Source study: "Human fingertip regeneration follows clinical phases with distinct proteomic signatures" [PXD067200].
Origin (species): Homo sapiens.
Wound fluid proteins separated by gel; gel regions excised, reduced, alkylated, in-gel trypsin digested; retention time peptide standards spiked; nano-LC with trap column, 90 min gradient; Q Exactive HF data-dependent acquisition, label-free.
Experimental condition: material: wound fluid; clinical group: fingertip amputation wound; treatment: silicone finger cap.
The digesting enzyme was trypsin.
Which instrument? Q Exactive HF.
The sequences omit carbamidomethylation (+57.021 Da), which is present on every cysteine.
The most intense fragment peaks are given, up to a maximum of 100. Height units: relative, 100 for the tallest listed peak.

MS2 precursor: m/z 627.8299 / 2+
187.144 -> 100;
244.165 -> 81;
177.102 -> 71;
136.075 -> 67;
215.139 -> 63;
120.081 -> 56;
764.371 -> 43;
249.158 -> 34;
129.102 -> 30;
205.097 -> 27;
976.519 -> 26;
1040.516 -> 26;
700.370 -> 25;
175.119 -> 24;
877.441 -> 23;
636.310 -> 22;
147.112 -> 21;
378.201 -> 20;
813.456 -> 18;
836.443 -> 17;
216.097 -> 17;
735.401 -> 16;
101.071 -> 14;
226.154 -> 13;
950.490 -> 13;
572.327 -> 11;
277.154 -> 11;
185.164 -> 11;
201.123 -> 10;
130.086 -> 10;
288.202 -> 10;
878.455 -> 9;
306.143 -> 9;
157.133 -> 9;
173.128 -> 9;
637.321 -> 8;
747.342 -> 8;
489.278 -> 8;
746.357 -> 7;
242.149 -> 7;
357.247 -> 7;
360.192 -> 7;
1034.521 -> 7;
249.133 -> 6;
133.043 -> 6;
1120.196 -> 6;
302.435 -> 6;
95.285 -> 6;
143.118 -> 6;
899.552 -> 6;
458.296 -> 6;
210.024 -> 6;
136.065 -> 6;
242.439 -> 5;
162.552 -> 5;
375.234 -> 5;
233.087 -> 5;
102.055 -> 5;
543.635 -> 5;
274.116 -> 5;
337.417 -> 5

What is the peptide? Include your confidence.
{"TLYLQM[+15.9949]NSLR": 0.99}

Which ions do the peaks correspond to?
m/z 101.071: imm(Q)
m/z 136.075: imm(Y)
m/z 175.119: y1
m/z 187.144: a2
m/z 215.139: b2
m/z 288.202: y2
m/z 360.192: b3-H2O
m/z 375.234: y3
m/z 378.201: b3
m/z 489.278: y4
m/z 636.310: y5
m/z 700.370: y6-CH4SO
m/z 746.357: y6-H2O
m/z 747.342: y6-NH3
m/z 764.371: y6
m/z 813.456: y7-CH4SO
m/z 976.519: y8-CH4SO
m/z 1040.516: y8

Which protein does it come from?
Immunoglobulin heavy variable 3-30-5 (IGHV3-30-5, P0DP03), residues 97 to 106; number of other genes with the same peptide: 6.